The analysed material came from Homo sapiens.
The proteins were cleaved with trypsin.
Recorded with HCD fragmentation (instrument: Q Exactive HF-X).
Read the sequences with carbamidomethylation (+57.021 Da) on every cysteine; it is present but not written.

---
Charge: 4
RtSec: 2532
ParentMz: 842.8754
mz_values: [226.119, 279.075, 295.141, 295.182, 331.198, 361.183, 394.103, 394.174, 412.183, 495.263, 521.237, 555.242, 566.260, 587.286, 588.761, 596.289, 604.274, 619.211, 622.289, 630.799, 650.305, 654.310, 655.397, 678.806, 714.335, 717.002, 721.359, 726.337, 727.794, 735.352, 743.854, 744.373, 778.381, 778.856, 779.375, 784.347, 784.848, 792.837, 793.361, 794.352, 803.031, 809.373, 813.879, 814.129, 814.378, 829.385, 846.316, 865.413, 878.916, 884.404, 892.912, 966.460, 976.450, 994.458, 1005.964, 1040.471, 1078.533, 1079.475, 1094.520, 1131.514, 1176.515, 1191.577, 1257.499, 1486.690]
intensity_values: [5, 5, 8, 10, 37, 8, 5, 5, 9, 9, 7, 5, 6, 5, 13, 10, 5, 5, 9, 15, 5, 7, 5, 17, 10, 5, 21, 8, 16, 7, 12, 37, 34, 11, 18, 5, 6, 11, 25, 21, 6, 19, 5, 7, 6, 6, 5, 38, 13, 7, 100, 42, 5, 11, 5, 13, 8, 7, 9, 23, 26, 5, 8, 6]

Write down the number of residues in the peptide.
Its length is 30 residues.

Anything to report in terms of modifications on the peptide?
Yes, record a heavy SILAC label on R1, phosphorylation on S19 and a heavy SILAC label on R30.

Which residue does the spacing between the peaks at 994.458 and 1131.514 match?
The match is histidine (H): gap 137.056, residue mass 137.059.

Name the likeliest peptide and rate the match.
R[Label:13C(6)]SSEEVDGQHPAQEEVPES[Phospho]PQTSGPEAENR[Label:13C(6)] - 99%

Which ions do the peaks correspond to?
226.119 internal PQ
295.182 y2+
361.183 y6++
394.103 internal PES[Phospho]
495.263 y4+
555.242 internal PAQEE
566.260 b10++
587.286 y11-H2O++
596.289 y11++
619.211 internal PES[Phospho]PQ
630.799 y12-H3PO4++
650.305 b12++
654.310 internal PAQEEV
714.335 b13++
721.359 y6+
743.854 y14-H3PO4++
778.381 y7+
778.856 b14++
792.837 y14++
809.373 b7+
865.413 y8+
884.404 b16-NH3++
892.912 b16++
966.460 y9+
976.450 b9-H2O+
994.458 b9+
1005.964 b18++
1040.471 b19-H3PO4++
1094.520 y10+
1131.514 b10+
1191.577 y11+
1486.690 y14-H3PO4+

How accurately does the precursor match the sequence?
The calculated m/z equals 842.8730; accordingly, the error equals +2.9 ppm.

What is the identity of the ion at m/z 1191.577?
It is y11+ at m/z 1191.577: the last 11 residues (PQTSGPEAENR), charge 1+.